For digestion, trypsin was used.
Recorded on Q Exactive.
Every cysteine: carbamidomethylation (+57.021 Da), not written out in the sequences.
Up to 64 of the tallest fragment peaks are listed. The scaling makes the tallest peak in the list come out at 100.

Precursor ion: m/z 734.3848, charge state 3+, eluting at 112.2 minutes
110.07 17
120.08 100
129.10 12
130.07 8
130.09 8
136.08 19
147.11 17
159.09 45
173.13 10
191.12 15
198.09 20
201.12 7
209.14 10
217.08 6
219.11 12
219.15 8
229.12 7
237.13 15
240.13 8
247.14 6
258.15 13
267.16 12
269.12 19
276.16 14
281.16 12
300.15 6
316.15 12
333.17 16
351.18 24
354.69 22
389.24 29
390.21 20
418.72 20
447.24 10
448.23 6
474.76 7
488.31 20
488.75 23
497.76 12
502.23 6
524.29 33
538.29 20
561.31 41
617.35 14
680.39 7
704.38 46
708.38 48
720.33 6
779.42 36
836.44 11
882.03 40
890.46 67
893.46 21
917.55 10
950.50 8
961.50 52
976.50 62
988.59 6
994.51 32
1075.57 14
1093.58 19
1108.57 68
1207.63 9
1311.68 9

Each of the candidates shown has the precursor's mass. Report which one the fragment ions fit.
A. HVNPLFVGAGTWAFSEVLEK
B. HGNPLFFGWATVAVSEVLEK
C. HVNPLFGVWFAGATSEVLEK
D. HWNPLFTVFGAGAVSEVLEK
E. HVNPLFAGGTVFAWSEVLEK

HVNPLFAGGTVFAWSEVLEK, choice E. b and y ions matched: 15 for A, 6 for B, 13 for C, 6 for D and 27 for E.

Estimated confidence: very high
Marked peaks: 110.07 [imm H], 120.08 [imm F], 129.10 [y1-18], 130.09 [y1-17], 147.11 [y1], 159.09 [imm W], 173.13 [internal TV-28], 191.12 [internal FA-28], 201.12 [internal TV], 209.14 [a2], 217.08 [internal SE], 219.11 [internal FA], 219.15 [internal VF-28], 229.12 [internal EV], 237.13 [b2], 247.14 [internal VF], 258.15 [y2-18], 276.16 [y2], 281.16 [b5(2+)], 316.15 [internal SEV], 333.17 [b3-18], 351.18 [b3], 354.69 [b6(2+)], 389.24 [y3], 390.21 [b7(2+)], 418.72 [b8(2+)], 447.24 [b9(2+)], 448.23 [b4], 488.31 [y4], 488.75 [b10-18(2+)], 497.76 [b10(2+)], 502.23 [internal WSEV], 538.29 [b11-18(2+)], 561.31 [b5], 617.35 [y5], 680.39 [a6], 704.38 [y6], 708.38 [b6], 779.42 [b7], 836.44 [b8], 890.46 [y7], 893.46 [b9], 961.50 [y8], 976.50 [b10-18], 994.51 [b10], 1075.57 [b11-18], 1093.58 [b11], 1108.57 [y9], 1207.63 [y10], 1311.68 [b13]